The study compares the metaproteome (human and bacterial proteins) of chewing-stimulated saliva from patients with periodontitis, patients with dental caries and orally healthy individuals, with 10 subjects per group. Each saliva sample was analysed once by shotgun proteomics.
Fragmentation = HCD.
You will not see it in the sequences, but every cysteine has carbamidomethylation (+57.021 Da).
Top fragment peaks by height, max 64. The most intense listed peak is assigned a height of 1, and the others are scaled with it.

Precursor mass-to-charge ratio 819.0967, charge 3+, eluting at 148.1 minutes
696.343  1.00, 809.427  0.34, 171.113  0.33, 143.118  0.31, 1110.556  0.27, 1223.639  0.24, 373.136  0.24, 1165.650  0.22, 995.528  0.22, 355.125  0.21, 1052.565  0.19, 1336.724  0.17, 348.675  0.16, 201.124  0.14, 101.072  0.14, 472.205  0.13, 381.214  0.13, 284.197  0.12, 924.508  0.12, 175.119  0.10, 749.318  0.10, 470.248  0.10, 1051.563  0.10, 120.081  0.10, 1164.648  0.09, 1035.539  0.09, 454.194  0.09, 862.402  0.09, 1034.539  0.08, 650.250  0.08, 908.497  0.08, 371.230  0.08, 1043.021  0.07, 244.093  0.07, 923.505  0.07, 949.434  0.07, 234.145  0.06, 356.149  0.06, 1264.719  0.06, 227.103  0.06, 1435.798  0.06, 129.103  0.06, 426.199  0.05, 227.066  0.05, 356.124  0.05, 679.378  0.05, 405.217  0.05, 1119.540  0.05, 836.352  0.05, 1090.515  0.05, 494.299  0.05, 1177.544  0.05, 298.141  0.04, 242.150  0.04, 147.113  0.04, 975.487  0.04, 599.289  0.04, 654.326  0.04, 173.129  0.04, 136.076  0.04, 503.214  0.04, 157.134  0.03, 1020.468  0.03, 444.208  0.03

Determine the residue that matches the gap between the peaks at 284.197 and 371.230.
With a residue mass of 87.032, serine (S) matches the gap of 87.033.

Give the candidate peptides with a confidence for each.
{"AVLSPEEFM(ox)VLLDSVLPESAHR": "90%"}

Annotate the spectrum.
120.08 imm F, 143.12 a2, 171.11 b2, 173.13 internal-LS-CO, 175.12 y1, 201.12 internal-LS, 227.10 internal-PE, 284.20 b3, 348.68 y6++, 371.23 b4, 405.22 y7++, 470.25 y4, 503.21 internal-PEEF, 599.29 y5, 650.25 internal-PEEFM(ox), 696.34 y6, 749.32 internal-PEEFM(ox)V, 809.43 y7, 908.50 y8, 995.53 y9, 1020.47 b9, 1043.02 y18++, 1110.56 y10, 1119.54 b10, 1223.64 y11, 1336.72 y12, 1435.80 y13

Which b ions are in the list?
b2, b3, b4, b9 and b10.